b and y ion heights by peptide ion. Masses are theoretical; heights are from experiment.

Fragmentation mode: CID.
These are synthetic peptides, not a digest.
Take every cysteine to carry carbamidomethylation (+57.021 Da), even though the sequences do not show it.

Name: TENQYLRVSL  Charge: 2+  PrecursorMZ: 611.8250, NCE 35
219.134 22 y2
231.098 18 b2
318.202 12 y3
345.140 3 b3
439.758 1 y7++
453.227 15 b7++
473.199 15 b4
474.303 82 y4
496.780 27 y8++
502.762 25 b8++
546.278 100 b9++
561.301 3 y9++
587.388 51 y5
636.262 16 b5
749.346 20 b6
750.451 51 y6
878.509 14 y7
905.448 41 b7
992.552 46 y8
1004.516 54 b8
1091.548 4 b9

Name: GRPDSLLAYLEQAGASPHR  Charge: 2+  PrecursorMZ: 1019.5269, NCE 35
409.231 5 y3
426.210 54 b4
496.263 6 y4
513.242 5 b5
533.275 2 y10++
567.300 2 y5
608.322 3 b11++
614.807 1 y11++
624.321 7 y6
626.326 5 b6
650.326 1 y12++
672.351 7 b12++
695.358 9 y7
707.870 2 b13++
736.381 3 b14++
739.410 11 b7
763.410 3 y14++
771.899 3 b15++
806.926 3 y15++
810.447 12 b8
815.415 3 b16++
823.417 36 y8
863.942 6 b17++
912.966 7 y17++
932.471 7 b18++
952.460 21 y9
973.510 15 b9
991.016 9 y18++
1065.544 20 y10
1086.594 9 b10
1215.637 38 b11
1228.607 28 y11
1299.644 35 y12
1343.695 6 b12
1412.728 17 y13
1414.733 7 b13
1471.754 3 b14
1525.812 10 y14
1542.791 7 b15
1612.844 100 y15
1629.823 13 b16
1727.871 2 y16
1824.924 25 y17
1863.935 25 b18

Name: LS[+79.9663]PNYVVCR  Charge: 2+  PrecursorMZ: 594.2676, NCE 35
175.119 4 y1
281.090 34 b2
335.150 26 y2
378.142 2 b3
405.700 2 y6++
434.218 55 y3
454.226 100 y7++
492.185 10 b4
533.286 54 y4
655.249 17 b5
696.350 17 y5
754.317 4 b6
810.393 12 y6
853.386 4 b7
907.445 100 y7
1013.416 1 b8
1074.444 2 y8

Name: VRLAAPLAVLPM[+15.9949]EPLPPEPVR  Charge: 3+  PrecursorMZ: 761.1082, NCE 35
347.698 18 y6++
371.240 6 y3
396.758 7 b8++
446.292 21 b9++
452.766 3 y8++
502.834 15 b10++
511.335 2 b5
597.336 4 y5
624.878 2 b12++
639.332 100 y11++
689.400 12 b13++
694.388 21 y6
695.874 17 y12++
721.472 2 b7
737.926 3 b14++
745.408 3 y13++
780.926 1 y14++
792.509 12 b8
794.468 30 b15++
842.995 1 b16++
891.577 23 b9
904.525 12 y8
956.042 18 b18++
957.032 5 y18++
1004.661 47 b10
1033.568 3 y9
1054.103 5 b20++
1277.656 30 y11
1377.792 2 b13
1390.740 2 y12
1587.929 6 b15

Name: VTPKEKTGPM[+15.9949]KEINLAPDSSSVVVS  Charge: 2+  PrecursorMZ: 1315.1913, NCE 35
555.314 7 b5
664.351 1 y7
671.855 7 b12++
683.409 3 b6
784.456 1 b7
841.478 3 b8
841.961 5 b15++
876.431 23 y9
877.479 4 b16++
926.006 1 b17++
947.468 9 y10
983.519 11 b18++
1027.035 3 b19++
1060.552 1 y11
1070.551 4 b20++
1114.067 7 b21++
1163.602 34 b22++
1174.595 4 y12
1213.661 55 b11
1215.133 27 y23++
1262.670 100 b24++
1265.657 15 y24++
1287.679 3 y13
1342.703 3 b12
1455.788 9 b13
1544.817 1 y15
1569.830 4 b14
1682.915 19 b15
1753.952 47 b16
1788.905 4 y17
1845.926 4 y18
1946.974 4 y19
1966.031 11 b18

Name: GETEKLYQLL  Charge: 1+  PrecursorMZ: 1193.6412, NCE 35
417.162 2 b4
545.257 7 b5
658.341 29 b6
777.487 6 y6
821.404 37 b7
906.529 3 y7
949.463 35 b8
1007.577 8 y8
1062.547 100 b9